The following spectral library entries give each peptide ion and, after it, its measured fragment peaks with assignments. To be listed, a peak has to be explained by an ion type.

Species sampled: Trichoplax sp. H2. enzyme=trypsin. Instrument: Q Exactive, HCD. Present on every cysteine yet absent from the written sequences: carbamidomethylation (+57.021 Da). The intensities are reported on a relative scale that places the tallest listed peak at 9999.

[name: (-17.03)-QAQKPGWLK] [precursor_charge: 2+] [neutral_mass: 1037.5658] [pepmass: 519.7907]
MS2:
129.102: 9999 [y1-H2O],
600.350: 6044 [y5],
86.097: 5229 [imm. L/I],
147.113: 4289 [y1],
84.081: 3330 [imm. K-NH3],
101.071: 2479 [imm. Q],
130.086: 2337 [y1-NH3],
84.045: 1893 [a1],
260.197: 1654 [y2],
341.161: 1127 [internal-PGW],
311.135: 995 [b3],
779.379: 931 [b7],
454.246: 811 [internal-PGWL],
728.443: 624 [y6],
511.275: 590 [parent-NH3++],
159.092: 584 [imm. W],
503.296: 519 [y4],
183.076: 301 [b2],
583.319: 239 [y5-NH3],
892.464: 229 [b8],
420.243: 210 [y7-NH3++],
422.207: 209 [b4-NH3],
283.142: 169 [a3],
101.108: 160 [imm. K],
155.081: 156 [a2]
$$$$
Confidence: firm

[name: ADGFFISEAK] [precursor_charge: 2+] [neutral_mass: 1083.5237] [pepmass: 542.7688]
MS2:
86.097: 9999 [imm. L/I],
120.081: 7983 [imm. F],
694.376: 3994 [y6],
129.102: 3066 [y1-H2O],
187.071: 3054 [b2],
547.307: 2502 [y5],
434.223: 2494 [y4],
147.113: 2232 [y1],
159.076: 2153 [a2],
244.092: 2121 [b3],
218.150: 1947 [y2],
84.081: 1806 [imm. K-NH3],
363.166: 1317 [a4],
898.464: 1190 [y8],
201.123: 1044 [y2-NH3],
130.086: 952 [y1-NH3],
102.055: 917 [imm. E],
84.045: 810 [imm. E-H2O],
199.071: 720 [internal-SE-H2O],
261.158: 668 [internal-FI],
330.168: 633 [y3-NH3],
320.124: 390 [internal-DGF],
841.439: 367 [y7],
288.118: 345 [internal-SEA],
217.081: 313 [internal-SE],
88.040: 299 [imm. D],
347.191: 297 [y3],
233.164: 275 [internal-FI-CO],
391.161: 260 [b4],
352.165: 256 [internal-GFF],
329.179: 228 [y3-H2O],
373.146: 203 [b4-H2O],
200.139: 197 [y2-H2O]
$$$$
Confidence: firm

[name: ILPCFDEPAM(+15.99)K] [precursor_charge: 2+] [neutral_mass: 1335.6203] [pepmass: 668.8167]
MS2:
199.180: 9999 [a2],
555.732: 7826 [y9++],
523.733: 3774 [y9-CH4SO++],
129.102: 3510 [y1-H2O],
227.175: 3354 [b2],
147.113: 2905 [y1],
462.237: 2228 [y4],
120.081: 2053 [imm. F],
853.368: 1954 [y7],
1110.455: 1838 [y9],
1013.405: 1465 [y8],
520.182: 1448 [internal-PCFD],
130.086: 1395 [y1-NH3],
789.375: 1218 [y7-CH4SO],
398.239: 1142 [y4-CH4SO],
294.146: 712 [y2],
102.055: 539 [imm. E],
1046.465: 486 [y9-CH4SO],
591.278: 454 [y5],
706.298: 420 [y6],
405.157: 373 [internal-PCF],
230.150: 354 [y2-CH4SO]
$$$$
Confidence: firm

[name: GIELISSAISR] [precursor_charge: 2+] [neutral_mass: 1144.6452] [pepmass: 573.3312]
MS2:
86.097: 9999 [imm. L/I],
143.118: 3723 [a2],
620.336: 3222 [y6],
171.112: 2517 [b2],
733.420: 2151 [y7],
300.155: 2033 [b3],
199.181: 1931 [internal-LI-CO],
215.138: 1169 [internal-IE-CO],
413.239: 1100 [b4],
175.119: 945 [y1],
201.123: 731 [internal-IS],
102.055: 721 [imm. E],
173.129: 721 [internal-IS-CO],
84.045: 665 [imm. E-H2O],
533.305: 630 [y5],
446.271: 552 [y4],
846.505: 546 [y8],
243.133: 492 [internal-IE],
262.150: 309 [y2],
185.128: 243 [internal-AI],
157.133: 243 [internal-AI-CO],
227.175: 223 [internal-LI],
225.124: 176 [internal-IE-H2O],
385.243: 173 [a4],
375.237: 143 [y3],
158.093: 140 [y1-NH3]
$$$$
Confidence: firm

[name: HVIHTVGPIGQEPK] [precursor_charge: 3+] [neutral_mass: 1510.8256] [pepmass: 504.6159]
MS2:
110.072: 9999 [imm. H],
285.661: 7333 [b5-H2O++],
244.165: 7074 [y2],
294.666: 5727 [b5++],
244.142: 5034 [b4++],
129.102: 4802 [y1-H2O],
825.446: 4235 [y8],
558.288: 3672 [y5],
209.140: 2641 [a2],
237.134: 2284 [b2],
183.149: 2281 [internal-PI-CO],
147.113: 2201 [y1],
173.128: 2068 [internal-TV-CO],
487.279: 1769 [b4],
332.207: 1748 [b3-H2O],
350.218: 1723 [b3],
155.082: 1700 [internal-GP],
130.087: 1626 [y1-NH3],
498.946: 1616 [parent-NH3+++],
768.431: 1533 [y7],
570.314: 1503 [b11++],
226.155: 1466 [y2-H2O],
671.369: 1442 [y6],
384.715: 1402 [y7++],
372.713: 1389 [b7++],
355.197: 1377 [y3-H2O],
498.609: 1350 [parent-H2O+++],
127.087: 1187 [internal-GP-CO],
373.210: 870 [y3],
251.150: 798 [internal-IH],
258.145: 787 [internal-TVG],
335.194: 778 [b6-H2O++],
924.510: 754 [y9],
525.265: 716 [internal-PIGQE],
588.325: 438 [b5],
110.064: 407 [b2-H2O++],
186.087: 405 [internal-GQ],
258.109: 376 [internal-QE],
268.166: 365 [internal-GPI],
158.092: 365 [internal-GQ-CO],
669.390: 348 [b6-H2O],
315.130: 324 [internal-GQE],
325.188: 323 [internal-GPIG],
413.221: 319 [y8++],
211.144: 311 [internal-PI],
469.271: 301 [b4-H2O],
726.414: 287 [b7-H2O],
395.204: 279 [internal-HTVG],
477.778: 276 [b9++],
201.123: 268 [internal-TV]
$$$$
Confidence: firm